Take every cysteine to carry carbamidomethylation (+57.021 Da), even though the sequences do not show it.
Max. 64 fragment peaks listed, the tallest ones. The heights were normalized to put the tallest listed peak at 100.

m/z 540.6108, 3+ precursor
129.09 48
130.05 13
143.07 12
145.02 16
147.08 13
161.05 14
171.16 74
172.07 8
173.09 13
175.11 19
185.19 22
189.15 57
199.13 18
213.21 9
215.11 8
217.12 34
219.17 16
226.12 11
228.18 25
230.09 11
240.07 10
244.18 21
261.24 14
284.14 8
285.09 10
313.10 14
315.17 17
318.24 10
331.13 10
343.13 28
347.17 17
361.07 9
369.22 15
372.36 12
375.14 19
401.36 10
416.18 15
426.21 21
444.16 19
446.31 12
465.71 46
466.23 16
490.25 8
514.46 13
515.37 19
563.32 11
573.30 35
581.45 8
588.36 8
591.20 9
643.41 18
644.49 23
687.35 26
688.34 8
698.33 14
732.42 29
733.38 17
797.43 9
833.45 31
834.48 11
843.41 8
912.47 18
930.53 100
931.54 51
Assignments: y1 +K (147.08); y2 +P (244.18); y3 +K (372.36); y5 +SE (588.36); y7 +GS (732.42); y8 +T (833.45); y9 +P (930.53); y9++ (465.71); y10++ +V (515.37); b2 +TD (217.12); b4 +GG (331.13); b5 +L (444.16); b6 +F (591.20); y1-H2O (129.09); b2-H2O (199.13); b4-H2O (313.10); b5-H2O (426.21); b6-H2O (573.30); a2 (189.15); a6 (563.32); y7 isotope (733.38); y8 isotope (834.48); y9 isotope (931.54)
Sequence: TDGGLFVPTGSSEKPK (confidence 99%)
Backbone bonds with an ion: 11 of 15; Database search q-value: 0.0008; Source protein: 20 kDa chaperonin, chloroplastic (AB1Y20_011501, A0AB34IG45); Position in protein: 80-95; Taxon: Prymnesium parvum; Neutral mass: 1618.811 Da

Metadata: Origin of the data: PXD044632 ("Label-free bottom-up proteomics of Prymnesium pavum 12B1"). Sample source (organism): Prymnesium parvum. Conditions of this sample: strain: 12B1; material: lyophilized cell pellet; extract: tryptic peptides (urea/SDS lysate). Peptides were generated by digestion with trypsin. Acquisition details: instrument Orbitrap Fusion, fragmentation HCD. The fragment scans are low resolution (about ±0.5 m/z).